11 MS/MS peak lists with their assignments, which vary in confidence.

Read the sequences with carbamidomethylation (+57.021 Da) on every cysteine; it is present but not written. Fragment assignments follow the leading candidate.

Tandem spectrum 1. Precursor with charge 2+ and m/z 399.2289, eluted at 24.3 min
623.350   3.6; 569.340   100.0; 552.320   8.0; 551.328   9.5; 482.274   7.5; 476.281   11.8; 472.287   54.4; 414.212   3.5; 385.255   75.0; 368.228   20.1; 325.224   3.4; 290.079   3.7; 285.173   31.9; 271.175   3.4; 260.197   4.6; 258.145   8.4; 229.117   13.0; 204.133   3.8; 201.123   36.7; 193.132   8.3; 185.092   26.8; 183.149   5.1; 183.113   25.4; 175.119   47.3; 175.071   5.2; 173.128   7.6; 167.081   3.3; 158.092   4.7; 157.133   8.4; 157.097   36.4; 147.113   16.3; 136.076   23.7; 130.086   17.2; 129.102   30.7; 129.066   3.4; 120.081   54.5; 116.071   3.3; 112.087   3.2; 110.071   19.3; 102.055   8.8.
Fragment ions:
175.119 → y1
385.255 → y3
472.287 → y4
569.340 → y5
285.173 → y5(2+)
229.117 → b2
158.092 → y1-NH3
271.175 → y2-NH3
368.228 → y3-NH3
551.328 → y5-H2O
201.123 → a2
157.097 → internal-PS-CO
167.081 → internal-PS-H2O
185.092 → internal-PS
112.087 → imm R-NH3
Sequence: LDPSPLR - 0.75 / anything else - 0.25

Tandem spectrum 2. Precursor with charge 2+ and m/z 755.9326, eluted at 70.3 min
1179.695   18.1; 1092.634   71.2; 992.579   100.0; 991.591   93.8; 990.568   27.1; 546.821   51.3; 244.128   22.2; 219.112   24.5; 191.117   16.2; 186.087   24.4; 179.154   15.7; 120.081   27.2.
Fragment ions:
1092.634 → y10
546.821 → y10(2+)
1179.695 → y11
219.112 → b2
191.117 → a2
120.081 → imm F
Sequence: AFLSPPTLLEGPLR - 0.60 / anything else - 0.40

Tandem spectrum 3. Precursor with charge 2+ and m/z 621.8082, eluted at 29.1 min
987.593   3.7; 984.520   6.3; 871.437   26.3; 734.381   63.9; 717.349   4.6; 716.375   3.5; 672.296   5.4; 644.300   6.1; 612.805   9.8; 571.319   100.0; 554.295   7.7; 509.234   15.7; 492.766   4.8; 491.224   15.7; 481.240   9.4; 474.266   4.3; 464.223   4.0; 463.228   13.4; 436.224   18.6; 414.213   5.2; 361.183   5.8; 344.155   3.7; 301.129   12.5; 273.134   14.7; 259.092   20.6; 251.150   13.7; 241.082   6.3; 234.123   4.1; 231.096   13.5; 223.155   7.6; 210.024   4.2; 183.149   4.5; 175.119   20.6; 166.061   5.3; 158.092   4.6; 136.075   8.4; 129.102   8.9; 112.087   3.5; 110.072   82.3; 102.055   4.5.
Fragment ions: nothing assigned
Sequence: no peptide assigned

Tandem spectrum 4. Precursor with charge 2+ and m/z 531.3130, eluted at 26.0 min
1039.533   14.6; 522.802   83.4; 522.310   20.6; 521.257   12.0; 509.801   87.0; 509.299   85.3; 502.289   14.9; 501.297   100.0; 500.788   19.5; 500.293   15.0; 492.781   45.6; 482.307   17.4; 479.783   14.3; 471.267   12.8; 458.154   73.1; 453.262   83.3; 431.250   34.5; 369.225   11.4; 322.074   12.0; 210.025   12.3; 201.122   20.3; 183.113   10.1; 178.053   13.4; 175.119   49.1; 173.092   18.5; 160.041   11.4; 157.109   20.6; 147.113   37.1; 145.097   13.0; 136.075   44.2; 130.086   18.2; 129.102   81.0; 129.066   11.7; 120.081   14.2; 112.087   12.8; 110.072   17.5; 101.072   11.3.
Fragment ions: nothing assigned
Sequence: unassigned

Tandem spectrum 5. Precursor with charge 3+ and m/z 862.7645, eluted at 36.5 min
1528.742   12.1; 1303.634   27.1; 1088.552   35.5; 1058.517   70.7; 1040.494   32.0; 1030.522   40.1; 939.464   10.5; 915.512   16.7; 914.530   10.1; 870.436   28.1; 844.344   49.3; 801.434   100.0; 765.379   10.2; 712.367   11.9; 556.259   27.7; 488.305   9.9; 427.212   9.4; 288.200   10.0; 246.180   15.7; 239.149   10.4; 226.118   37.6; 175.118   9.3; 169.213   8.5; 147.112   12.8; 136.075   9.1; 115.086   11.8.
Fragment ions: nothing assigned
Sequence: unassigned

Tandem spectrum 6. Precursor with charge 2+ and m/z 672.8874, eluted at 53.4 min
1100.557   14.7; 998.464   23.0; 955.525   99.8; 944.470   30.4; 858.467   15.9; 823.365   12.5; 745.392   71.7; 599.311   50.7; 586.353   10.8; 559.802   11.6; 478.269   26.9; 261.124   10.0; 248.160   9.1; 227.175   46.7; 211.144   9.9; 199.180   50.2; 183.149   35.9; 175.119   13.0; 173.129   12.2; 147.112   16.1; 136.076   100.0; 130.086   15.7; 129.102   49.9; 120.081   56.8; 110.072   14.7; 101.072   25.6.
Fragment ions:
175.119 → y1
745.392 → y7
858.467 → y8
955.525 → y9
478.269 → y9(2+)
559.802 → y10(2+)
227.175 → b2
199.180 → a2
183.149 → internal-PL-CO
211.144 → internal-PL
261.124 → internal-YP
101.072 → imm Q
136.076 → imm Y
Sequence: LLYPLGGQTNLR - 0.85 / anything else - 0.15
PTMs: none
Explained intensity: 62%
From protein: Nucleoporin NUP188 (NUP188, Q5SRE5)

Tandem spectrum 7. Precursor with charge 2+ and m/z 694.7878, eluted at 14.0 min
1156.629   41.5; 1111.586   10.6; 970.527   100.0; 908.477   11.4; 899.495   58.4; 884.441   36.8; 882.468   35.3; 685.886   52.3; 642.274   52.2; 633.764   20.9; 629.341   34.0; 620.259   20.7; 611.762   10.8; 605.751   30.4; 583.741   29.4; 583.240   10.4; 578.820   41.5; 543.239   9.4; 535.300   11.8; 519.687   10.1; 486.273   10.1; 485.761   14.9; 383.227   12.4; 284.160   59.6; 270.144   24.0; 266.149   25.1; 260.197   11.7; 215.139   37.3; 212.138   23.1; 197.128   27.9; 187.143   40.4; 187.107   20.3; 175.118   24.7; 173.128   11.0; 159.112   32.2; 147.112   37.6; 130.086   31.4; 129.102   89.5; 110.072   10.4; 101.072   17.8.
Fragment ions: nothing assigned
Sequence: unidentified

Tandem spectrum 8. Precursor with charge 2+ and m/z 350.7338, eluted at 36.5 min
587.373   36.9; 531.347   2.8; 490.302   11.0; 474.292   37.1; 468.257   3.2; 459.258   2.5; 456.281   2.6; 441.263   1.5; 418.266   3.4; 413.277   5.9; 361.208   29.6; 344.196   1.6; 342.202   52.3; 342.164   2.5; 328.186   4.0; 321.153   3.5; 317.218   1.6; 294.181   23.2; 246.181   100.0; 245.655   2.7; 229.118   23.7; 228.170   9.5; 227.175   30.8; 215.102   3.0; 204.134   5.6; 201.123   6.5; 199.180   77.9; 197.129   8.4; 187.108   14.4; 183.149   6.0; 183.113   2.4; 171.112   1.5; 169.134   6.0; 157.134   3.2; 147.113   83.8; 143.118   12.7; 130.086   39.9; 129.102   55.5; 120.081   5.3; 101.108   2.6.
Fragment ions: nothing assigned
Sequence: unidentified

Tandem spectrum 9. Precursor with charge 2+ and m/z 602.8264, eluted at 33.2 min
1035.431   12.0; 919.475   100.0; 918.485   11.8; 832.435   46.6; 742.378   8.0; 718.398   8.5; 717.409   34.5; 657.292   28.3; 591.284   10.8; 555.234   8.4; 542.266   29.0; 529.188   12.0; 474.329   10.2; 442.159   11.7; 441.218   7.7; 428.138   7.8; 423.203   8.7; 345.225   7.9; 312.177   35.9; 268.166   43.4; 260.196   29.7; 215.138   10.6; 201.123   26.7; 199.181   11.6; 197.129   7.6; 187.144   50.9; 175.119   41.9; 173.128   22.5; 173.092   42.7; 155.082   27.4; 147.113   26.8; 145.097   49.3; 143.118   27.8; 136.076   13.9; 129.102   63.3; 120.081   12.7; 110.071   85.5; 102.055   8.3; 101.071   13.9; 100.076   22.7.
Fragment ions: nothing assigned
Sequence: unassigned

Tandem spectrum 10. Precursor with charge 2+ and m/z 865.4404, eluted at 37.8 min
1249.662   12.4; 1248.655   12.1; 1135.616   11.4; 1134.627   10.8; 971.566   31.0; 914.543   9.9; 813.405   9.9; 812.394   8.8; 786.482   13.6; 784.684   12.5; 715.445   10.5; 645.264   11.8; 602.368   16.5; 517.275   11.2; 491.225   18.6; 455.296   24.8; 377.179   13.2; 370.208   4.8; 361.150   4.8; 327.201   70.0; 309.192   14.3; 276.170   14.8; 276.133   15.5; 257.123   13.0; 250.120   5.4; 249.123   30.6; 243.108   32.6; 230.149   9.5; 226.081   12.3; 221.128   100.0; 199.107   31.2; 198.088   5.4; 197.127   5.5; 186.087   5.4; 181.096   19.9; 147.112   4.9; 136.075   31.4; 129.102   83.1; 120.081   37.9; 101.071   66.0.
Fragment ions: nothing assigned
Sequence: not identified

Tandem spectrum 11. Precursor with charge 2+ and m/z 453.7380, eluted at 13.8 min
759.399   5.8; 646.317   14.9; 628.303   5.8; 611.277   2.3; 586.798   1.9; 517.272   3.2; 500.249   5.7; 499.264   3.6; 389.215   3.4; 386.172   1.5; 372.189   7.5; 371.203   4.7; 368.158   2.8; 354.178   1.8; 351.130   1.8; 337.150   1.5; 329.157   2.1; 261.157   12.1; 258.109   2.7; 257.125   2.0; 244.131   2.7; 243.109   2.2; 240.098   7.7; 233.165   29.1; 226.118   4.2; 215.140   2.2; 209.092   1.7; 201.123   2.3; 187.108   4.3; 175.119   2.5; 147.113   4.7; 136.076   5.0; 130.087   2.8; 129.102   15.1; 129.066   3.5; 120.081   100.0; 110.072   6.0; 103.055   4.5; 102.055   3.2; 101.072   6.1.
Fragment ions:
147.113 → y1
389.215 → y3
517.272 → y4
759.399 → y6
261.157 → b2
646.317 → b5
129.102 → y1-H2O
130.087 → y1-NH3
244.131 → y2-NH3
499.264 → y4-H2O
371.203 → y6-H2O(2+)
372.189 → b3-H2O
500.249 → b4-H2O
628.303 → b5-H2O
233.165 → a2
240.098 → internal-EQ-H2O
243.109 → internal-QN
257.125 → internal-QQ
258.109 → internal-EQ
101.072 → imm Q
102.055 → imm E
120.081 → imm F
Sequence: FLEQQNK - 0.95
PTMs: none
Explained intensity: 83%

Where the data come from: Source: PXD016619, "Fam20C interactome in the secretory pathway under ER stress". Sample origin: Homo sapiens. Sample details: strain: HepG2; material: cells; genotype: FLAG-tagged Fam20C overexpression; extract: anti-FLAG immunoprecipitation, in-gel digest. Protease: trypsin. The peptide ions were fragmented by HCD; the mass spectrometer was Q Exactive.